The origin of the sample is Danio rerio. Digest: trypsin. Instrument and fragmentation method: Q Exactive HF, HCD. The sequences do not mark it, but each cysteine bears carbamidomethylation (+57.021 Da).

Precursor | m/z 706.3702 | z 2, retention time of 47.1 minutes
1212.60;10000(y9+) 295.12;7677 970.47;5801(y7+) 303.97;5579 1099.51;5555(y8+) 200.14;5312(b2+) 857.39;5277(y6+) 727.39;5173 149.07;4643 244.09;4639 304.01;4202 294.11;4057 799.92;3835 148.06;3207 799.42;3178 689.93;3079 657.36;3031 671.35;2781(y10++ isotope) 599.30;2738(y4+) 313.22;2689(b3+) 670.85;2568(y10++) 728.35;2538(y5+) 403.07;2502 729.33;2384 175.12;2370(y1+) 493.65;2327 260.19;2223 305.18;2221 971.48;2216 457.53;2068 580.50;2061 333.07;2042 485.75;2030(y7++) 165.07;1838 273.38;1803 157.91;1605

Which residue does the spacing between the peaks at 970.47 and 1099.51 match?
For a gap of 129.04, the match is glutamate (E), with residue mass 129.04.

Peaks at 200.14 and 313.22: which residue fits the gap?
Taking the difference yields 113.08, in agreement with leucine or isoleucine (L/I), residue mass 113.08.

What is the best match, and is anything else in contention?
AKLELEEWHTR [almost certain]

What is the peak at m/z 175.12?
What appears at m/z 175.12 is y1+, namely the last residue (R), charge 1+.

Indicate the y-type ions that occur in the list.
y1, y4, y5, y6, y7, y8, y9 and y10.

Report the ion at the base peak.
Ion: y9+. m/z: 1212.60. Corresponds to the last 9 residues (LELEEWHTR), charge 1+.